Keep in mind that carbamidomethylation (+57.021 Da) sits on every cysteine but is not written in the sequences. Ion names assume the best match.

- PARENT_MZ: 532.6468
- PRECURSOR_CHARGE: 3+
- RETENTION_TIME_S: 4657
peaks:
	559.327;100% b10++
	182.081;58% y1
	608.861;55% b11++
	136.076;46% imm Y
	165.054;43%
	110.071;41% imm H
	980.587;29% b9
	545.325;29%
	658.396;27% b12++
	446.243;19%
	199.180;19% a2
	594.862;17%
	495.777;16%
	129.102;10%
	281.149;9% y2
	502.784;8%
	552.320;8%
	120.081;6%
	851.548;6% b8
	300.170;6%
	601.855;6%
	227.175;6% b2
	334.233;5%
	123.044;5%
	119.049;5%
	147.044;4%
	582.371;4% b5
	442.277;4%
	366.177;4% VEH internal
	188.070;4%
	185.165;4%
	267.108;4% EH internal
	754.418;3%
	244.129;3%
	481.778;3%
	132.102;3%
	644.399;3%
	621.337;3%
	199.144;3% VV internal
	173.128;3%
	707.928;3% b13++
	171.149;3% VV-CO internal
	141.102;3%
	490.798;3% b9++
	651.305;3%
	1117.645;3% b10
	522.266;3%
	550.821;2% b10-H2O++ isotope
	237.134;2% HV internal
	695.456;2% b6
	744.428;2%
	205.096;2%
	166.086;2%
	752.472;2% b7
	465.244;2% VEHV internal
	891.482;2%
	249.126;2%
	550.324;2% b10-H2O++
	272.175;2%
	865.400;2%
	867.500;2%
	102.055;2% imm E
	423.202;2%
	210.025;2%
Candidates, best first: {"LLARQIGVEHVVVY": 0.99}
Formula: C74H122N20O19
Protein match: Elongation factor Tu, mitochondrial (TUFM, P49411)
Organism: Homo sapiens
Precursor neutral mass: 1594.919 Da
Residues the ladder does not order: A3-Q5

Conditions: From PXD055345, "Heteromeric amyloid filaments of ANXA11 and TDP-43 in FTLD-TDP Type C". The sample derives from Homo sapiens. Recorded for this sample: material: prefrontal cortex, sarkosyl-insoluble filament extract; clinical group: FTLD-TDP type C; extract: sarkosyl-insoluble, chymotrypsin digest; fraction: 2. The digesting enzyme was chymotrypsin. Measured on Q Exactive Plus (HCD).